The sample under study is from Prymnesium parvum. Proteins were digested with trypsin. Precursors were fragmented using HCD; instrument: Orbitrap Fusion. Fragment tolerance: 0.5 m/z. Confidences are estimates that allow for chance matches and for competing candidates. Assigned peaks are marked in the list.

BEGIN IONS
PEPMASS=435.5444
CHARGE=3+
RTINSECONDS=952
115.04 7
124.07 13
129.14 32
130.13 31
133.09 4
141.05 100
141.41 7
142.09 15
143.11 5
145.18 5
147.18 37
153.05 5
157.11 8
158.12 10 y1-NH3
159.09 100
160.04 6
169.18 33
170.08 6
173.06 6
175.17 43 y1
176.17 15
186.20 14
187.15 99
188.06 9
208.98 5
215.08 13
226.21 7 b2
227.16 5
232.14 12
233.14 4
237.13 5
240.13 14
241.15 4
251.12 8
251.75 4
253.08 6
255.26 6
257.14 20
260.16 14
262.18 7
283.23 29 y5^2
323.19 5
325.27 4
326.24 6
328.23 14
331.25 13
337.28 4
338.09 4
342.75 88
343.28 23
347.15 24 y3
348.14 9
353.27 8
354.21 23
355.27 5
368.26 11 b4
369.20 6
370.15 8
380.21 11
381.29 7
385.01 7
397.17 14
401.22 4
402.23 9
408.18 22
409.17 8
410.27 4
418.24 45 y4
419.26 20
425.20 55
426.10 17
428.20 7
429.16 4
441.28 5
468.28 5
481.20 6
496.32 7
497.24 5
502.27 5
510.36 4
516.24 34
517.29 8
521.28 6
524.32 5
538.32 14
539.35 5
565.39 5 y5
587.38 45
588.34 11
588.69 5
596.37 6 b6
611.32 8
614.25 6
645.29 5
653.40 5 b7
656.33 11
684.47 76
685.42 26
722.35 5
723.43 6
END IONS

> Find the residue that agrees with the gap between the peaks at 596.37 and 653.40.
That is a gap of 57.03, so it matches glycine (G) (residue mass 57.02).

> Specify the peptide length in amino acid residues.
13 residues in total.

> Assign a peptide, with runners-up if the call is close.
* KPAALDGSM[+15.9949]AGDR (confidence 99%)

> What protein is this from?
Uncharacterized protein (AB1Y20_013864, A0AB34IE70), residues 50 to 62.